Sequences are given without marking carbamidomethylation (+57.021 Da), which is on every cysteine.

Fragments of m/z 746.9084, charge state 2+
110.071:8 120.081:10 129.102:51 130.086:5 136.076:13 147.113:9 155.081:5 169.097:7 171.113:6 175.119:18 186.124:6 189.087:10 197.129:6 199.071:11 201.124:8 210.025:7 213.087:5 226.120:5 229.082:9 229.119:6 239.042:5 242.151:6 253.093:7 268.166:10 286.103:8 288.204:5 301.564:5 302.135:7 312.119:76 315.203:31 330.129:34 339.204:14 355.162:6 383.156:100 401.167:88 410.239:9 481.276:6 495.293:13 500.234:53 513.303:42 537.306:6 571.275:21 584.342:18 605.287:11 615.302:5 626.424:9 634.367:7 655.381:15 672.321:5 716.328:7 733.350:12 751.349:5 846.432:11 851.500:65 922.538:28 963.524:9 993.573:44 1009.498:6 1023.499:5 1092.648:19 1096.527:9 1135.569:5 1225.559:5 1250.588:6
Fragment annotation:
147.113 → y1 +K
315.203 → y3 +PA
513.303 → y5 +PT
584.342 → y6 +A
655.381 → y7 +A
851.500 → y9 +PV
922.538 → y10 +A
993.573 → y11 +A
1092.648 → y12 +V
229.082 → b2 +[Acetyl]-AD
330.129 → b3 +T
401.167 → b4 +A
500.234 → b5 +V
571.275 → b6 +A
129.102 → y1-H2O
130.086 → y1-NH3
201.124 → y2-NH3
495.293 → y5-H2O
312.119 → b3-H2O
383.156 → b4-H2O
302.135 → a3
169.097 → AP internal
171.113 → AV internal
197.129 → PV internal
242.151 → AVA internal
268.166 → APV internal
339.204 → VAAP internal
537.306 → PVAAPT internal
Top hit: [Acetyl]-ADTAVAAPVAAPTPAK - highly likely
PTMs: acetylation on the N-terminus | Precursor mass error: +6.0 ppm | Explained intensity: 74% | Bonds covered: 11 of 15 | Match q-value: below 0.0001 | Precursor neutral mass: 1491.802 Da | Order taken from the database: A1-D2, P8-V9, P12-T13, P14-A15

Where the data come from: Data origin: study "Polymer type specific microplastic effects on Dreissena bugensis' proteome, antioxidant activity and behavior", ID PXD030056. The sample was prepared from Dreissena rostriformis bugensis. Sample details: material: digestive gland. The protease used was trypsin. Instrument of acquisition: Q Exactive HF-X.